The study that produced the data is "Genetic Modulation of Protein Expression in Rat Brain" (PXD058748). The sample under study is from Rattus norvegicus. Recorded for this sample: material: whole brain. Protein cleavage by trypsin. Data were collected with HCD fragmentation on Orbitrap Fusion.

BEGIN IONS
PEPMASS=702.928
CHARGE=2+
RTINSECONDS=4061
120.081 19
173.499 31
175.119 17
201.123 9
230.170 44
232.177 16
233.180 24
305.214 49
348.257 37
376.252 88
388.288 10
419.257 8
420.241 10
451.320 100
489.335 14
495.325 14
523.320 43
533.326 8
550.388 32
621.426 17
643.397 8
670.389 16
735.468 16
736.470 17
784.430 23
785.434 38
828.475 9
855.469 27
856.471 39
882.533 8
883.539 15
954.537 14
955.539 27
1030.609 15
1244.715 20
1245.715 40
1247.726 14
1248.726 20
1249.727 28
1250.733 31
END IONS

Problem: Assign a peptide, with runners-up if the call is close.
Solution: [TMTpro]-AFFNAVK[TMTpro]
Match confidence: firm

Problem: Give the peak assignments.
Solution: 451.320 is y1, 376.252 is b1, 305.214 is cleaved tag, 523.320 is b2, 348.257 is a1, 550.388 is y2, 855.469 is b5, 784.430 is b4, 120.081 is immonium F, 621.426 is y3, 670.389 is b3, 735.468 is y4, 954.537 is b6, 495.325 is a2, 882.533 is y5